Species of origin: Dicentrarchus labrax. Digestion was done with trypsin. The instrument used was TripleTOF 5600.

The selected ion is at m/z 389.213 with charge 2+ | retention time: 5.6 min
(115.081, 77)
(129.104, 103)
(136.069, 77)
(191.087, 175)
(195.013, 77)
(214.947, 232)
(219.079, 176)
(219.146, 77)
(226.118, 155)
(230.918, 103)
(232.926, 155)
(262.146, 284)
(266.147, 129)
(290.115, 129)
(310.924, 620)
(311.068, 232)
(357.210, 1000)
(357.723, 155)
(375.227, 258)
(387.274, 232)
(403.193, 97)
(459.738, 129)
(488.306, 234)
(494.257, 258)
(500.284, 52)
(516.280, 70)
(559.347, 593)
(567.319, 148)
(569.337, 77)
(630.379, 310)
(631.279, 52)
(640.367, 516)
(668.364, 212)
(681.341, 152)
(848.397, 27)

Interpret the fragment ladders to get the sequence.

Since the precursor at m/z 389.213 has charge 2+, its neutral mass is 776.411 Da.

Reading the y ions from the C-terminus, with water plus a proton (19.018) as the start:
y? 375.227: +356.209 = unidentified residues
y? 488.306: +113.079 = L/I
y? 559.347: +71.041 = A
y? 630.379: +71.032 = A
Last y -> MH+ (whole peptide): 147.04 = M(+15.99)

From a start of one proton (1.007), the b ions read from the N-terminal end:
b2 219.079: +218.072 = possibly A + M(+15.99), or M + S (order not shown)
b3 290.115: +71.036 = A
b4 403.193: +113.078 = L/I
b5 516.280: +113.087 = L/I
Mass difference, last b ion to MH+ minus H2O: 243.13 = possibly D + K, or R + S (order not shown)

The steps fix M(+15.99)AALL{243.13}, where a mass stands for residues that they leave open. Each L may be isoleucine.

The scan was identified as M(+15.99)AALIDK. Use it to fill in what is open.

- DK: calculated 243.122, observed 243.13
Peptide mass: 776.410 Da (calculated).

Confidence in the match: 0.99
Fragment annotation: {"357.210": "y3-H2O", "559.347": "y5", "630.379": "y6", "375.227": "y3", "488.306": "y4", "219.079": "b2", "191.087": "a2", "226.118": "b3-CH4SO", "290.115": "b3", "403.193": "b4", "516.280": "b5"}